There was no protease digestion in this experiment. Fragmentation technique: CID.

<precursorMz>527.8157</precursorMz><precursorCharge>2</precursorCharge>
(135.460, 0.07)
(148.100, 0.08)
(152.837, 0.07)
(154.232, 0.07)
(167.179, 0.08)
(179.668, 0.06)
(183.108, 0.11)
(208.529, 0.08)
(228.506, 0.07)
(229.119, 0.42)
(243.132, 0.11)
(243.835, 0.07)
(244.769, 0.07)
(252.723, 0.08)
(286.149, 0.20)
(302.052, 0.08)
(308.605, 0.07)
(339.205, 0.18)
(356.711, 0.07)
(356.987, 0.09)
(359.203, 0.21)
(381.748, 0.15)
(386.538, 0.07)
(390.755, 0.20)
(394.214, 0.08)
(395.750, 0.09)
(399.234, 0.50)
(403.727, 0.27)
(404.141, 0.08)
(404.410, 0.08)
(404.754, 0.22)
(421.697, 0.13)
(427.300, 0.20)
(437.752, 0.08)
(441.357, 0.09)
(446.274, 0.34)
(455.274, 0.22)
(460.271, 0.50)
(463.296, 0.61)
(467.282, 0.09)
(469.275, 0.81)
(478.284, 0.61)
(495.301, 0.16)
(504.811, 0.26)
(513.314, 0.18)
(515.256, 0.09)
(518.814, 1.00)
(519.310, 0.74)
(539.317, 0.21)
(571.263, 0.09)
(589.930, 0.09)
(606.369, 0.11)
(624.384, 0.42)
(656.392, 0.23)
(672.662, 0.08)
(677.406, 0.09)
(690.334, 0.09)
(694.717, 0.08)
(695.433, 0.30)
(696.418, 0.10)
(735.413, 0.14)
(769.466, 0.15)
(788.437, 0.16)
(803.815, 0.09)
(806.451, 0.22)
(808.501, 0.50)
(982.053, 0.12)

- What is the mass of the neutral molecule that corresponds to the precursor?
  Taking the proton mass 1.00728 off the m/z and then multiplying by 2 gives 1053.617 Da.

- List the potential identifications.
  #1 ERIPKALEV (confidence 99%)

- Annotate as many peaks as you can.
  precursor-H2O²⁺: 518.81
b8²⁺: 469.28
precursor-NH3²⁺: 519.31
b4-H2O: 478.28
y8²⁺: 463.30
b8-H2O²⁺: 460.27
b3: 399.23
b7: 808.50
b5: 624.38
y2-H2O: 229.12
b6: 695.43
y6: 656.39
b7²⁺: 404.75
int(PKALE): 539.32
b2: 286.15
b6-H2O²⁺: 339.21
b5-H2O: 606.37
int(LE): 243.13
b7-H2O²⁺: 395.75
b6-H2O: 677.41

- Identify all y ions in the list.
  y6 and y8.